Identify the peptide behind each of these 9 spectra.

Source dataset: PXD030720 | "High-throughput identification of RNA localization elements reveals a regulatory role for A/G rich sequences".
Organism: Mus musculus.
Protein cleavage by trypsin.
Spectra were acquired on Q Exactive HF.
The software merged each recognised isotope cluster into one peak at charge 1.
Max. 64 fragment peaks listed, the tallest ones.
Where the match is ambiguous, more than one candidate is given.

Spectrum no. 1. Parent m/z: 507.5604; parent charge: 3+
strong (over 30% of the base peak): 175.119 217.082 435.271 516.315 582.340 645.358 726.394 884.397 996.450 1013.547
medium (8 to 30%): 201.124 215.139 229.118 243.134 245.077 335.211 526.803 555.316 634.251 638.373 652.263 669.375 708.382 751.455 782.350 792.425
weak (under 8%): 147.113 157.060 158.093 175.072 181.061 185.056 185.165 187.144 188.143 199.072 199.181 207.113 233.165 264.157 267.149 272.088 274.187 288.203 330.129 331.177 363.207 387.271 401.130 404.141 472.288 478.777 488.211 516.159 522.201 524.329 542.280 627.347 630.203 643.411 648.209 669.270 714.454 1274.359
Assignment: DESSDNFGSFFLR, 0.99
Chemical formula: C67H93N17O24; Precursor neutral mass: 1519.659 Da
What each peak is: y6 = 726.394; y1 = 175.119; a2 = 217.082; y3 = 435.271; y4 = 582.340; y5 = 669.375; b2 = 245.077; y6-H2O = 708.382; y2 = 288.203; y1-NH3 = 158.093; b6 = 648.209; b4-H2O = 401.130; int. SSDN = 404.141; b5-H2O = 516.159; b6-H2O = 630.203

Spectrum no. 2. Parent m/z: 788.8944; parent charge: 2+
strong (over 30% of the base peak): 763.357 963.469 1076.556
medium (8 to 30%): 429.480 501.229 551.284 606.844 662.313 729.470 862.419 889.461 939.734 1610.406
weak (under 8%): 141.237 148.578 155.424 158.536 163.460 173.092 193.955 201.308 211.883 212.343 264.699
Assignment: ADSNLLTVTSGQQDK, 0.90
Chemical formula: C64H109N19O27; Precursor neutral mass: 1575.774 Da
What each peak is: y7 = 763.357; y9 = 963.469; y10 = 1076.556; b5 = 501.229; y6 = 662.313; y8 = 862.419

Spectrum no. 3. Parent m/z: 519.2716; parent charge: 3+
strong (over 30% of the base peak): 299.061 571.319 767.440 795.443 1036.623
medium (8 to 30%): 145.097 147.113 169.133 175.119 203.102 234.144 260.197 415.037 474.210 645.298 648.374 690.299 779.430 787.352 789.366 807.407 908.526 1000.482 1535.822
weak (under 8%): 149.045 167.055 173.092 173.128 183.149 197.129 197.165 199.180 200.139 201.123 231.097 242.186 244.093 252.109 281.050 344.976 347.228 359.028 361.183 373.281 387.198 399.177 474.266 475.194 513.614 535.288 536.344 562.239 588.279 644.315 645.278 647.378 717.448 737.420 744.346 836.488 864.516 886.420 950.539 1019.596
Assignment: GGHFYQVPVPLADR, 0.99
Chemical formula: C72H106N20O19; Precursor neutral mass: 1554.793 Da
What each peak is: y5 = 571.319; y7 = 767.440; b6 = 690.299; b7 = 789.366; y1 = 175.119; y3 = 361.183; y4 = 474.266; b4 = 399.177; b3 = 252.109; b5 = 562.239; b8 = 886.420

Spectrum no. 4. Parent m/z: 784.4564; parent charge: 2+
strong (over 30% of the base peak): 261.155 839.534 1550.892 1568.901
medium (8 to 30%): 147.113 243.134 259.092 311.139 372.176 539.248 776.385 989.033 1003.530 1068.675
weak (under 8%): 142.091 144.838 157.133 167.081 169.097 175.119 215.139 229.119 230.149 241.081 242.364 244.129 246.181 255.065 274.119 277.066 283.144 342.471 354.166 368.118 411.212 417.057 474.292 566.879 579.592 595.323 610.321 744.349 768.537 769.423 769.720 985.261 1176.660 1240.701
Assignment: EELQTKPALLAINK, 0.90
Chemical formula: C70H122N18O22; Precursor neutral mass: 1566.898 Da
What each peak is: y8 = 839.534; y2 = 261.155; b2 = 259.092; y10 = 1068.675; y1 = 147.113; b3 = 372.176; b11-H2O = 1176.660; b2-H2O = 241.081; b3-H2O = 354.166; y2-NH3 = 244.129

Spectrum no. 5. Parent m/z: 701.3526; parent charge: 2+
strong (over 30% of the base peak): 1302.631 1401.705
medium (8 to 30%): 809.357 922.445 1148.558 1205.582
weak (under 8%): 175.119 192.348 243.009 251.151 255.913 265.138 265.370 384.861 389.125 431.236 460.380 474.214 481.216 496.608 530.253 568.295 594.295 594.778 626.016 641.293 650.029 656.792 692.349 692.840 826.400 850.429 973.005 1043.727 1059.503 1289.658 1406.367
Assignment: VPGPSNGPQHAQGR, 0.99
Chemical formula: C58H92N22O19; Precursor neutral mass: 1400.691 Da
What each peak is: precursor = 1401.705; y13 = 1302.631; y12 = 1205.582; y11 = 1148.558; y8 = 850.429; precursor-NH3++ = 692.840; precursor-H2O++ = 692.349; y12-NH3++ = 594.778; y4 = 431.236; y5 = 568.295; y1 = 175.119

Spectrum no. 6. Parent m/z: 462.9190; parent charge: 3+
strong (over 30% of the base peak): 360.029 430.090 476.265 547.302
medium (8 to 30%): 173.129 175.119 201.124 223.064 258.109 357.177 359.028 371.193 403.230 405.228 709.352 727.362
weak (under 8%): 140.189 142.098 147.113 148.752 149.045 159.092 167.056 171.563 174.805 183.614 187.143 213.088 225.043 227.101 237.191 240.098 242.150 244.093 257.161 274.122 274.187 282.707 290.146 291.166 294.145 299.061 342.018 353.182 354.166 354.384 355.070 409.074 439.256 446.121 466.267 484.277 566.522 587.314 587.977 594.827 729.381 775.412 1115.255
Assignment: QEIIQDLAAMVR, 0.99
Chemical formula: C59H103N17O19S; Precursor neutral mass: 1385.735 Da
What each peak is: y5 = 547.302; y4 = 476.265; b3 = 371.193; b6 = 727.362; y1 = 175.119; b2 = 258.109; y3 = 405.228; b6-H2O = 709.352; int. IQD = 357.177; y2 = 274.187; b4 = 484.277; int. QD = 244.093; b3-NH3 = 354.166; y2-NH3 = 257.161; b3-H2O = 353.182; y7 = 775.412; b2-H2O = 240.098; b4-H2O = 466.267; int. AAM = 274.122; int. IQ = 242.150

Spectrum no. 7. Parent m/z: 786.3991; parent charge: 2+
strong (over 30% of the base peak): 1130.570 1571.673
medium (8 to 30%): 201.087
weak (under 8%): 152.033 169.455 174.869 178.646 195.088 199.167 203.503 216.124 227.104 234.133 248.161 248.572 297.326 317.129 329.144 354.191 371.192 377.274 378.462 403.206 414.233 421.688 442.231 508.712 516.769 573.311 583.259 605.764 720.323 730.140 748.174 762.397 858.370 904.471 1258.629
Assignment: EALGAPEAAASEGTVAK, 0.90
Chemical formula: C66H110N18O26; Precursor neutral mass: 1570.784 Da
What each peak is: y12 = 1130.570; b2 = 201.087; b5 = 442.231; int. PE = 227.104; a5 = 414.233; y8 = 762.397; y14 = 1258.629; y10 = 904.471; b4 = 371.192

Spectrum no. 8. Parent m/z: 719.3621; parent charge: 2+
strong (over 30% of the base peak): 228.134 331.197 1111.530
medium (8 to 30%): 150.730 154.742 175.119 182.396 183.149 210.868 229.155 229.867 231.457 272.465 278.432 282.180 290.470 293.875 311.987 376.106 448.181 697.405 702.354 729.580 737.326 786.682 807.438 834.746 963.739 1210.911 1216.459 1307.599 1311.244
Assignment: INVFDFGQWPSK, 0.90
Chemical formula: C69H96N16O18; Precursor neutral mass: 1436.710 Da
What each peak is: b2 = 228.134; y3 = 331.197; y9 = 1111.530; int. DFGQ = 448.181; y11-NH3 = 1307.599; y6 = 702.354

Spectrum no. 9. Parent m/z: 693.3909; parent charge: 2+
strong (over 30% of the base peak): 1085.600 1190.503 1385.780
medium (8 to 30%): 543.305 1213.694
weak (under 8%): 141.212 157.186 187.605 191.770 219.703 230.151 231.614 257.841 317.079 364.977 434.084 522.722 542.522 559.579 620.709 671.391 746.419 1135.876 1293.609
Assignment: ATKPLEGSTRPTK, 0.90
Chemical formula: C59H104N18O20; Precursor neutral mass: 1384.767 Da
What each peak is: precursor = 1385.780; y10 = 1085.600; y10++ = 543.305; y11 = 1213.694; y7 = 746.419; y2-H2O = 230.151; y6-H2O = 671.391